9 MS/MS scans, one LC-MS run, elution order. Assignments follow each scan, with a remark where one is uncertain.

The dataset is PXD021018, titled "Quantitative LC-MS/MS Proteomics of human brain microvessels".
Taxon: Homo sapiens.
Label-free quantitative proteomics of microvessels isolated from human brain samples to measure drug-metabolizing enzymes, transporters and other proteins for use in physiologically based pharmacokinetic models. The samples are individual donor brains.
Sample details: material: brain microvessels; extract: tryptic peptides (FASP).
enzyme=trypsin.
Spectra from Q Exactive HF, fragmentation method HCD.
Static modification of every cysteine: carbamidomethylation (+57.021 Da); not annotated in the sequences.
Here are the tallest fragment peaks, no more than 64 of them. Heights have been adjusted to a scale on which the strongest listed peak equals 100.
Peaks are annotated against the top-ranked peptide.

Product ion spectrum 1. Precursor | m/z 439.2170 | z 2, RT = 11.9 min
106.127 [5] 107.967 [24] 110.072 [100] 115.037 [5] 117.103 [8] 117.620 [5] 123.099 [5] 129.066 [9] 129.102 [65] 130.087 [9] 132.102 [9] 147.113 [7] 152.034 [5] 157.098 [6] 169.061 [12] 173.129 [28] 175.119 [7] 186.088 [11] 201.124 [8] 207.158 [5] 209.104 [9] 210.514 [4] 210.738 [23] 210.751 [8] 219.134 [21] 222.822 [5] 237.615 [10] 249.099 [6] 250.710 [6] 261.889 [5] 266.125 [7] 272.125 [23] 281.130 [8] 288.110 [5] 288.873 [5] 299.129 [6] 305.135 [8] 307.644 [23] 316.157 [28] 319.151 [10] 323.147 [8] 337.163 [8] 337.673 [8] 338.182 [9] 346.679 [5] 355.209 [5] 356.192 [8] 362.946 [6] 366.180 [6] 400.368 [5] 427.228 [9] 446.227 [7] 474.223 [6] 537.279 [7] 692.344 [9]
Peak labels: Imm-H at 110.072, y1 at 132.102, b2-NH3 at 169.061, b2 at 186.088, y2-H2O at 201.124, y2 at 219.134, b3-H2O at 305.135, b3 at 323.147, HQA internal at 337.163, y6-H2O++ at 337.673, y3-H2O at 338.182, y6++ at 346.679, y3 at 356.192, y4 at 427.228, HQAH internal at 474.223, y5-H2O at 537.279, y6 at 692.344
Peptide: GQHQAHSL
Probability: 0.99
Mods: none
Molecular formula: C36H56N14O12
Organism: Homo sapiens
Specificity: one end was not made by the enzyme

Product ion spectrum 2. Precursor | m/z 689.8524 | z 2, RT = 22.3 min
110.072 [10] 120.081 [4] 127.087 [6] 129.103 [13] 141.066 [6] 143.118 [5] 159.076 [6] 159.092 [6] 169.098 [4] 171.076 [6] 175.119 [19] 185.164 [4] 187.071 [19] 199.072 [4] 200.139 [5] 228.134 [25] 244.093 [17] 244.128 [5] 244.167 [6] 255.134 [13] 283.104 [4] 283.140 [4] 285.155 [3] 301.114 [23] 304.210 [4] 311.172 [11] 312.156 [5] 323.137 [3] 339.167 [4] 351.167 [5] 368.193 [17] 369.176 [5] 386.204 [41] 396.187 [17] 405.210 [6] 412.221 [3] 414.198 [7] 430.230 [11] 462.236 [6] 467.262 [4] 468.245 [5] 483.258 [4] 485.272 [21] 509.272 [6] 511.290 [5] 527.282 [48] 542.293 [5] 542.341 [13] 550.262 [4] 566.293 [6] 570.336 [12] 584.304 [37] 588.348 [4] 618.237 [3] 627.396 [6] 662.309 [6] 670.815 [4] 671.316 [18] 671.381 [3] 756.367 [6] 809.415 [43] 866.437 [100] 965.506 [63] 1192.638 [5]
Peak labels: y1-H2O at 129.103, a2 at 159.076, P(ox)G internal at 171.076, b2 at 187.071, GGI internal at 228.134, b3 at 244.093, b4-H2O at 283.104, GPQ internal at 283.140, b4 at 301.114, a5 at 386.204, b5-H2O at 396.187, y8++ at 405.210, y4-H2O at 412.221, b5 at 414.198, y4 at 430.230, y10++ at 483.258, y5 at 527.282, PQGPP(ox)G internal at 550.262, y6 at 584.304, y8 at 809.415, y9 at 866.437, y10 at 965.506, y13 at 1192.638
Peptide: GEGGIVGPQGPP(ox)GP(ox)K
Probability: 0.60
Alternative assignments: GEGGIVGPQGP(ox)P(ox)GPK - 0.10; none of these - 0.30

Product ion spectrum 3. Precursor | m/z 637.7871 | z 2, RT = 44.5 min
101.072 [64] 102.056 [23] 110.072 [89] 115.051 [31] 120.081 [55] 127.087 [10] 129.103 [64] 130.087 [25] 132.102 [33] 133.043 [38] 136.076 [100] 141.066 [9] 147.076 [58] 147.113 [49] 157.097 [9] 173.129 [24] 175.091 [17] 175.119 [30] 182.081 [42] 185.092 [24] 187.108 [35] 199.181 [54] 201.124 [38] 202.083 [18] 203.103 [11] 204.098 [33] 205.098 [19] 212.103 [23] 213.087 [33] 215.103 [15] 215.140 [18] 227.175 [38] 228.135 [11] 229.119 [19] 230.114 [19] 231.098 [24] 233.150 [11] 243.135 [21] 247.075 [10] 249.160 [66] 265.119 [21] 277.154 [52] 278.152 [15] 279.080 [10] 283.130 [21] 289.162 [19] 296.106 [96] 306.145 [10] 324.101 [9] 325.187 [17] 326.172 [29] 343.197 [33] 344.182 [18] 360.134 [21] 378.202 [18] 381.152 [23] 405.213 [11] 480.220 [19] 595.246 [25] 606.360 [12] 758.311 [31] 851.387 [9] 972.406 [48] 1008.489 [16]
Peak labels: Imm-E at 102.056, Imm-H at 110.072, Imm-Y at 136.076, y2 at 147.076, y3 at 204.098, b3 at 381.152, b4 at 480.220, b5 at 595.246, b6 at 758.311, b8 at 972.406
Peptide: NEHVDYVDVGGA
Probability: 0.99
Mods: none
Molecular formula: C54H79N15O21
Organism: Homo sapiens
Specificity: one end was not made by the enzyme

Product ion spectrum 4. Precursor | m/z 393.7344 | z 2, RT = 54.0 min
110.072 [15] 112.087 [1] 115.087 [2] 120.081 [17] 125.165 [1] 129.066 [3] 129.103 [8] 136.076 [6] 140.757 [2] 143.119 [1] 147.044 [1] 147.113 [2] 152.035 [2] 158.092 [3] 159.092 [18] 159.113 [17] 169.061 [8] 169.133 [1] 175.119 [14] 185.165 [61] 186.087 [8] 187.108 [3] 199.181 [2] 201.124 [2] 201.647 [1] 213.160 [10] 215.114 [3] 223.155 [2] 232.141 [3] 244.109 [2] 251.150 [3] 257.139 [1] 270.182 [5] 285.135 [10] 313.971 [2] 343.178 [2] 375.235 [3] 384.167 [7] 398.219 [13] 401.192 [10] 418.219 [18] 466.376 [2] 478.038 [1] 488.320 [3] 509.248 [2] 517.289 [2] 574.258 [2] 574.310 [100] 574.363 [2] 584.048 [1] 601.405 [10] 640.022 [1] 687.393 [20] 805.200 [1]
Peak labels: Imm-R-NH3 at 112.087, y1-NH3 at 158.092, Imm-W at 159.092, y1 at 175.119, a2 at 185.165, b2 at 213.160, y2-NH3 at 215.114, y2 at 232.141, WG internal at 244.109, b3 at 270.182, GVW internal at 343.178, y3-NH3 at 401.192, y3 at 418.219, y4 at 517.289, y5 at 574.310, y6 at 687.393
Peptide: VLGVWGR
Probability: 0.99
Mods: none
Molecular formula: C37H59N11O8
Organism: Homo sapiens
Specificity: one end was not made by the enzyme

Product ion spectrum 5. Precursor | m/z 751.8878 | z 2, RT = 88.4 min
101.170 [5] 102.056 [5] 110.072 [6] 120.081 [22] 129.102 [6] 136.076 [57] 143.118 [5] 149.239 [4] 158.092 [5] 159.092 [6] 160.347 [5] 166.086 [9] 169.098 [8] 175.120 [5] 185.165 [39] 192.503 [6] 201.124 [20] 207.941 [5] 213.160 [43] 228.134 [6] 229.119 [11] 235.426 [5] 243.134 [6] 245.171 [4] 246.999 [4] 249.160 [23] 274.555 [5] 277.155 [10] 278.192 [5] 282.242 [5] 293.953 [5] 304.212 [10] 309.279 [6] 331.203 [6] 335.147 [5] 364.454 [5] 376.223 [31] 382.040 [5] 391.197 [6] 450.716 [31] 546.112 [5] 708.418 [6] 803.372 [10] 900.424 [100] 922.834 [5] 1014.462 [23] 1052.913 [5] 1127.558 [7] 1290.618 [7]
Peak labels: Imm-E at 102.056, Imm-Y at 136.076, y1-NH3 at 158.092, y1 at 175.120, a2 at 185.165, b2 at 213.160, LN internal at 228.134, IE internal at 243.134, IY-CO internal at 249.160, IY internal at 277.155, y2 at 335.147, b3 at 376.223, YLN internal at 391.197, y7++ at 450.716, y6 at 803.372, y7 at 900.424, y8 at 1014.462, y9 at 1127.558, y10 at 1290.618
Peptide: VIYLNPPIEECR
Probability: 0.99
Mods: only the fixed ones
Molecular formula: C67H107N17O20S
Organism: Homo sapiens
Specificity: one end was not made by the enzyme

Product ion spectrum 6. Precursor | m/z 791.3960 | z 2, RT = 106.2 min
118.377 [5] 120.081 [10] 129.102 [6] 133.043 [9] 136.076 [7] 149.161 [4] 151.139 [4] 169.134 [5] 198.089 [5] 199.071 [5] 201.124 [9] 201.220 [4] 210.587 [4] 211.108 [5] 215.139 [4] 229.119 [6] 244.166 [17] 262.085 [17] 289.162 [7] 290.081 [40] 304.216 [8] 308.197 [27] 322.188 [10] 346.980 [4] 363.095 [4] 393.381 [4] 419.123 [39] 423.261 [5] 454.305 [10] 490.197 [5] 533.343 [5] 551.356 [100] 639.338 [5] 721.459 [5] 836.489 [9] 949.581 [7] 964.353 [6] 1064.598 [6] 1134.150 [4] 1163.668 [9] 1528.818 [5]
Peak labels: y1-H2O at 129.102, a1 at 133.043, EV-CO internal at 201.124, EV-H2O internal at 211.108, EV internal at 229.119, y2 at 244.166, a2 at 262.085, b2 at 290.081, PPL internal at 308.197, b3 at 419.123, y4 at 454.305, y5 at 551.356, y7 at 721.459, y8 at 836.489, y9 at 949.581, y10 at 1064.598, y11 at 1163.668
Peptide: CEEVDIDAVPPLPK
Probability: 0.99
Mods: only the fixed ones
Molecular formula: C69H112N16O24S
Organism: Homo sapiens
Specificity: one end was not made by the enzyme

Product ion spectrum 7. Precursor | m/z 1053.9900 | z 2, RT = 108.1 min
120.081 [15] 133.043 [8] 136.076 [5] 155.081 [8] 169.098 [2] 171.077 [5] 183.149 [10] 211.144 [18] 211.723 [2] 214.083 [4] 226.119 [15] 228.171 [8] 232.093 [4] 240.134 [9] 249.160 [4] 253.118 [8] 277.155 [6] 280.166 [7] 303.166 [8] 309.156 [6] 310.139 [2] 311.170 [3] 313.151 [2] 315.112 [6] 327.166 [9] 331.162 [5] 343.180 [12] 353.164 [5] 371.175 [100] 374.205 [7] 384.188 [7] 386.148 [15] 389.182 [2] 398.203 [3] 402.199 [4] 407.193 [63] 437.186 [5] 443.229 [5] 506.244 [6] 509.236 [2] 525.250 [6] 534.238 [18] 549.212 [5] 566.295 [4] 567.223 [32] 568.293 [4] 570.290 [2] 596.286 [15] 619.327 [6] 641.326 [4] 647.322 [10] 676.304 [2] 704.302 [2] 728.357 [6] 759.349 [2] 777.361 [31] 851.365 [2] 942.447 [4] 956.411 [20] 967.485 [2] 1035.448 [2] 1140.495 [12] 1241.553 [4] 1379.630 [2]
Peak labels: Imm-F at 120.081, b3-H2O at 214.083, b3 at 232.093, y2 at 253.118, a4 at 303.166, b4-H2O at 313.151, b4 at 331.162, a5 at 374.205, b5-H2O at 384.188, b5 at 402.199, b7 at 570.290, b8 at 641.326, b9 at 728.357, y11 at 956.411, b12 at 967.485, y13 at 1140.495, y16 at 1379.630
Peptide: SSGVAPAASPAAPSPGSSGGGGFFS
Probability: 0.90
Mods: none
Molecular formula: C91H135N25O33
Organism: Homo sapiens
Specificity: one end was not made by the enzyme

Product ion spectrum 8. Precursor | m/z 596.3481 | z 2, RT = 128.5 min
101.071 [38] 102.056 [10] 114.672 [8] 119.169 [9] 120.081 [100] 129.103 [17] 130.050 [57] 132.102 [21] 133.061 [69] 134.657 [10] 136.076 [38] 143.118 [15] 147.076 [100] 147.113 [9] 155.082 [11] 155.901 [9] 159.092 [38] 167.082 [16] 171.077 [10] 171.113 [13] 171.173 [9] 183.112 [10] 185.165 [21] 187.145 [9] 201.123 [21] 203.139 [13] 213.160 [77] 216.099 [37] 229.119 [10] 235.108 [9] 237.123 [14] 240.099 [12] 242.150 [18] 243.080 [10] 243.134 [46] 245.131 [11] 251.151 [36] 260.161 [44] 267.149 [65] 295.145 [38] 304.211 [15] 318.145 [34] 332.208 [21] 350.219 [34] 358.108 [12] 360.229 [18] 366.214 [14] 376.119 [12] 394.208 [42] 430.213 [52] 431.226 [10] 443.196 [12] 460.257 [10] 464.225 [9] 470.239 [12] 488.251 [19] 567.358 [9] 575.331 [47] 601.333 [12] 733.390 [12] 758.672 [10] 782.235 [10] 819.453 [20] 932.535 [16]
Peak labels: Imm-Q at 101.071, Imm-F at 120.081, y1-NH3 at 130.050, y1 at 147.076, y2-H2O at 242.150, y2-NH3 at 243.134, b2 at 251.151, y2 at 260.161, b3-H2O at 332.208, b3 at 350.219, PGAPF internal at 470.239, b6 at 575.331, b8 at 819.453, b9 at 932.535
Peptide: HLVPGAPFLLQ
Probability: 0.99
Mods: none
Molecular formula: C58H90N14O13
Specificity: one end was not made by the enzyme

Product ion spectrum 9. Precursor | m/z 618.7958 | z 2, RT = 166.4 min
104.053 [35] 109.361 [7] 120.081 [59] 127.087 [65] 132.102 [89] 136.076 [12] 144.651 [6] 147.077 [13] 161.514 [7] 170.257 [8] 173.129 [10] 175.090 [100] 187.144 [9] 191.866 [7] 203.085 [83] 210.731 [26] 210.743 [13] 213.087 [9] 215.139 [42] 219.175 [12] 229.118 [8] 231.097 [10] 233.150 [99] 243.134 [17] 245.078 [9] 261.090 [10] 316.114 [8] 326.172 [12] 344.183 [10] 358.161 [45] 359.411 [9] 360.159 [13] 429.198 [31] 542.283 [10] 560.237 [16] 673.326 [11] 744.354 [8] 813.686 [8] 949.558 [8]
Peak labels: Imm-M at 104.053, y1 at 132.102, a2 at 175.090, b2 at 203.085, ET-H2O internal at 213.087, y2-H2O at 215.139, LD internal at 229.118, ET internal at 231.097, y2 at 233.150, EL internal at 243.134, DE internal at 245.078, ME internal at 261.090, y3-H2O at 344.183, LDE internal at 358.161, MLD internal at 360.159, DELA internal at 429.198, b5 at 560.237, b6 at 673.326, b7 at 744.354
Peptide: AMLDELAMETL
Probability: 0.99
Mods: none
Molecular formula: C52H89N11O19S2
Organism: Homo sapiens
Specificity: one end was not made by the enzyme